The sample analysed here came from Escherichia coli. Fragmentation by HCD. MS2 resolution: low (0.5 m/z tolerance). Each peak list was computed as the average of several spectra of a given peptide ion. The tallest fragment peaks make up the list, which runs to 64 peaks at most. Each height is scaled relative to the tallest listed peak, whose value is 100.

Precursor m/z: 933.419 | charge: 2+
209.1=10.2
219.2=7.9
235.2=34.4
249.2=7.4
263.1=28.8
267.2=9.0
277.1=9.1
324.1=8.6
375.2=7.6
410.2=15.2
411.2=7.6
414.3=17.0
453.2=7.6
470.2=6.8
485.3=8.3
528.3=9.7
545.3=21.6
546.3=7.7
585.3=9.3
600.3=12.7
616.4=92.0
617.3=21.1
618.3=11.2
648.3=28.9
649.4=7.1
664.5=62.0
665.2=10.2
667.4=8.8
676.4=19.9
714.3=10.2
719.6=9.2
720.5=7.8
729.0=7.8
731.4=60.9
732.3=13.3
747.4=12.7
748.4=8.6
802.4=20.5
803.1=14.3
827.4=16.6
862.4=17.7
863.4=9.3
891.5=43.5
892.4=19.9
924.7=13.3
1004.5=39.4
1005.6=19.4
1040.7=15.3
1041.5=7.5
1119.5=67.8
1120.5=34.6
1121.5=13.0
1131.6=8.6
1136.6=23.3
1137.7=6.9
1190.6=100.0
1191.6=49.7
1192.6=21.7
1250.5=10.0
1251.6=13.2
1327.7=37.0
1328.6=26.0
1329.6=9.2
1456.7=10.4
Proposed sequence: YVFEHADIC[+57.0215]DAPAMAR
Assignment confidence: secure
Formula: C81H120N22O25S2 | Intensity explained: 74% | Source protein: dTDP-glucose 4,6-dehydratase 1 (rfbB, P37759) | Protein positions: 52-67 | Order taken from the database: Y1-V2, P12-R16
Interpreted peaks:
235.2  a2
263.1  b2
410.2  b3
528.3  y5-NH3
545.3  y5
546.3  y5 iso1
616.4  y6
617.3  y6 iso1
648.3  a5
664.5  y12 2+
676.4  b5
714.3  y7-NH3
729.0  y13 2+
731.4  y7
732.3  y7 iso1
747.4  b6
802.4  y14 2+
862.4  b7
863.4  b7 iso1
891.5  y8
892.4  y8 iso1
924.7  prec-H2O 2+
1004.5  y9
1005.6  y9 iso1
1119.5  y10
1120.5  y10 iso1
1190.6  y11
1191.6  y11 iso1
1250.5  b10
1327.7  y12
1328.6  y12 iso1
1456.7  y13